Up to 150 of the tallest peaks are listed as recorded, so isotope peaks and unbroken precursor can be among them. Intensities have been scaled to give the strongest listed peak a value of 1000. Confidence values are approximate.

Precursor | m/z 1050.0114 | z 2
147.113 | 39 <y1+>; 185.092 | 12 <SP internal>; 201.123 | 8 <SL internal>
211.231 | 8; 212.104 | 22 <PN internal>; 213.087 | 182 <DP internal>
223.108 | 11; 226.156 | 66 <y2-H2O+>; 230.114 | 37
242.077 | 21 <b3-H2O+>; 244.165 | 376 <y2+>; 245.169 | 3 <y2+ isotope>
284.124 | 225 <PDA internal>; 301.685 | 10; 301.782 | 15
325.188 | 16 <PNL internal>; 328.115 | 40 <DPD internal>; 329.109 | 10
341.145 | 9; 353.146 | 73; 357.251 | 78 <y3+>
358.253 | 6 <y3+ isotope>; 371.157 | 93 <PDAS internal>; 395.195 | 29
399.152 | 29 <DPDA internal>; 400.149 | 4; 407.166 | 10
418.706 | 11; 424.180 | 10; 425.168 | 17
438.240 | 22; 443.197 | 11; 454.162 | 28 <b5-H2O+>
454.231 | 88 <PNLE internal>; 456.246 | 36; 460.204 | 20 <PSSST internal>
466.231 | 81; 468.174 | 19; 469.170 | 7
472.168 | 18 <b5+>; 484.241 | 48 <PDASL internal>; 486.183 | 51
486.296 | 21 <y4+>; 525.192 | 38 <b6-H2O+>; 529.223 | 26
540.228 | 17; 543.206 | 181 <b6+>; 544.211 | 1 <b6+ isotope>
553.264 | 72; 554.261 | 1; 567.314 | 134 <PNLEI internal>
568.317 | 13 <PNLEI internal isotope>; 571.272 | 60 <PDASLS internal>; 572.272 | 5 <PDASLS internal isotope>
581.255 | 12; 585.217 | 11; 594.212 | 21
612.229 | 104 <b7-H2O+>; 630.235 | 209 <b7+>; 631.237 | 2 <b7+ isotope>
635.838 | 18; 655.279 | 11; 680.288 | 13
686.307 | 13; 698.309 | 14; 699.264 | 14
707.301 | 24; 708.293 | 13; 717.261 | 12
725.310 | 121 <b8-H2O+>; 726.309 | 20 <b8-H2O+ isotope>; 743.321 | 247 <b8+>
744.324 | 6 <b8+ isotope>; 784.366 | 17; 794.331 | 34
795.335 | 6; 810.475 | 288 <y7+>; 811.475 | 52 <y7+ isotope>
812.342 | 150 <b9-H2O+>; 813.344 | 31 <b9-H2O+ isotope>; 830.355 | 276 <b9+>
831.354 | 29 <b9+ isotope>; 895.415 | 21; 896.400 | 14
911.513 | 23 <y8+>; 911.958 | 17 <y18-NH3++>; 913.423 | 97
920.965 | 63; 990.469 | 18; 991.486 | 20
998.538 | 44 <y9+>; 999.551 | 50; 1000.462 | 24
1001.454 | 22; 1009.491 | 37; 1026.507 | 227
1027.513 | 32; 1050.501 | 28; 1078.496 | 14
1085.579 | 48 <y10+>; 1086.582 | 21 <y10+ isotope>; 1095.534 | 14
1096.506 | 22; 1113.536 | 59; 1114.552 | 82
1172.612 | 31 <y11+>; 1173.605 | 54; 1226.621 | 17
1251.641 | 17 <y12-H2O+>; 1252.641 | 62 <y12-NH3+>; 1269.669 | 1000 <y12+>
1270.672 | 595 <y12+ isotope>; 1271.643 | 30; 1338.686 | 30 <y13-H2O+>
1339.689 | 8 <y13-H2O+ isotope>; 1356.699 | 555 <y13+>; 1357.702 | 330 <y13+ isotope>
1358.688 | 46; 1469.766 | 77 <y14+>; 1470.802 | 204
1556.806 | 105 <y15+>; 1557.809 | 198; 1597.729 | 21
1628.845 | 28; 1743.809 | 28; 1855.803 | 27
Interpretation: GSDPDASLSPSSSTPNLEIPK - 99%
PTMs: none
Monoisotopic mass: 2098.0066 Da
Precursor error: +0.8 ppm
Share of listed intensity explained: 73%
Bonds covered: 14 of 20
From protein: Uncharacterized protein (SMACR_03783, A0A8S8ZGV5)
Organism: Sordaria macrospora

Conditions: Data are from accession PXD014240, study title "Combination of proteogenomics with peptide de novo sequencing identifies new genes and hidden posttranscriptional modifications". The sample is from Sordaria macrospora. Sample conditions: strain: R19027 (wild type); genotype: wild type; genome: PRJNA391581; material: mycelium; time: 7 days; medium: BMM liquid medium; method: trypsin digestion, pH 8. The proteins had been digested by trypsin.